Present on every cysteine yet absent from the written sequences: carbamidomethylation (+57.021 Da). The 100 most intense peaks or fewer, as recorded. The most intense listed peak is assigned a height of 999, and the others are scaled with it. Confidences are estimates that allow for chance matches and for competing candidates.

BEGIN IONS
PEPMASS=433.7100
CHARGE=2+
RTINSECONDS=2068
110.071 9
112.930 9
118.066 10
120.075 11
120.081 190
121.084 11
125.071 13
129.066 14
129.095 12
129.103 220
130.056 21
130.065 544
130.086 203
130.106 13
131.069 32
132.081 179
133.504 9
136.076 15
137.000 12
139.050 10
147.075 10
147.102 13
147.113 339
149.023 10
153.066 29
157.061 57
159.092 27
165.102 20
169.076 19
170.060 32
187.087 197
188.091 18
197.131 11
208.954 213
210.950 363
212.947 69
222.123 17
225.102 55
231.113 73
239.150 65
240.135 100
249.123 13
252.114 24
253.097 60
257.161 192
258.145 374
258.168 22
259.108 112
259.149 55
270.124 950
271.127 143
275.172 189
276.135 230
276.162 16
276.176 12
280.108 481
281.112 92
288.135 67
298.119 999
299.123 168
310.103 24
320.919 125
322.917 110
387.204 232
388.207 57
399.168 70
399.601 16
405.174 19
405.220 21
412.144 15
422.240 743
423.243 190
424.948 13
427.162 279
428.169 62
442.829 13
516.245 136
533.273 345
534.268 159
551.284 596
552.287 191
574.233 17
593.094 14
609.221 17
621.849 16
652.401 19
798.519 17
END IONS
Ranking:
  EWEFQK, probability 90%
PTMs: none
Theoretical neutral mass: 865.3970 Da
Bond coverage: 4 of 5
Protein: E3 ubiquitin-protein ligase RBX1 (RBX1, P62877)
Taxon: Homo sapiens
Assigned peaks:
m/z 120.08: immonium F
m/z 121.08: immonium F 13C
m/z 129.10: y(1)-H2O
m/z 130.09: y(1)-NH3
m/z 147.11: y(1)
m/z 159.09: immonium W
m/z 257.16: y(2)-H2O
m/z 258.15: y(2)-NH3
m/z 259.15: y(2)-NH3 13C
m/z 275.17: y(2)
m/z 276.14: internal-FQ
m/z 276.18: y(2) 13C
m/z 288.14: a(2)
m/z 298.12: b(2)-H2O
m/z 299.12: b(2)-H2O 13C
m/z 405.17: internal-EFQ
m/z 405.22: y(3)-NH3
m/z 422.24: y(3)
m/z 423.24: y(3) 13C
m/z 427.16: b(3)-H2O
m/z 428.17: b(3)-H2O 13C
m/z 533.27: y(4)-H2O
m/z 551.28: y(4)
m/z 552.29: y(4) 13C
m/z 574.23: b(4)-H2O

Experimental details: The sample analysed here came from Homo sapiens. For digestion, trypsin was used. MS2 fragmentation method: HCD.